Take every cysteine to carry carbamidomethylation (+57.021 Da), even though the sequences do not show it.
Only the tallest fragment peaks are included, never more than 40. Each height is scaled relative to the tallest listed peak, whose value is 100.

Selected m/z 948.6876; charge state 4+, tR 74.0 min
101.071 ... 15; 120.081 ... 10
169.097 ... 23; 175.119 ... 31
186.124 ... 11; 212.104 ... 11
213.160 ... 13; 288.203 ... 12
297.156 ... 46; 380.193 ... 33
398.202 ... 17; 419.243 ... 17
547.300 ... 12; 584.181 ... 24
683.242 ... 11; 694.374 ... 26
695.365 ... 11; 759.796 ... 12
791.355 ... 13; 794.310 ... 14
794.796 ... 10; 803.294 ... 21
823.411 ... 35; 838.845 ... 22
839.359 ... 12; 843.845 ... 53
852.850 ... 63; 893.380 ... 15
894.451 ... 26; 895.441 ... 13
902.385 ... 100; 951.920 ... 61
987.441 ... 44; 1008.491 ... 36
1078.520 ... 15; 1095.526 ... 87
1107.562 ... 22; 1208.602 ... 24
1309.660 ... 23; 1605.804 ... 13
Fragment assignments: 175.119: y1 +R | 288.203: y2 +L | 419.243: y3 +M | 547.300: y4 +Q | 694.374: y5 +F | 823.411: y6 +E | 894.451: y7 +A | 1008.491: y8 +N | 1095.526: y9 +S | 1208.602: y10 +L | 1309.660: y11 +T | 1605.804: y14 +PAQ | 297.156: int PAQ | 398.202: int PAQT | 101.071: Imm-Q | 120.081: Imm-F
Hits:
1) VCNMEN[Deamidated]VDAMGVHTGDSVVVAPAQTLSNAEFQMLR (40%)
2) VCN[Deamidated]MENVDAMGVHTGDSVVVAPAQTLSNAEFQMLR (40%)
3) VCNMENVDAMGVHTGDSVVVAPAQTLSNAEFQMLR via the M+1 peak (10%)
Organism: Homo sapiens
Measured neutral mass: 3790.721 Da

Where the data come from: Species sampled: Homo sapiens. Sample details: material: liver tissue; method: LC-MS/MS, Q Exactive HF. Peptides were fragmented with HCD.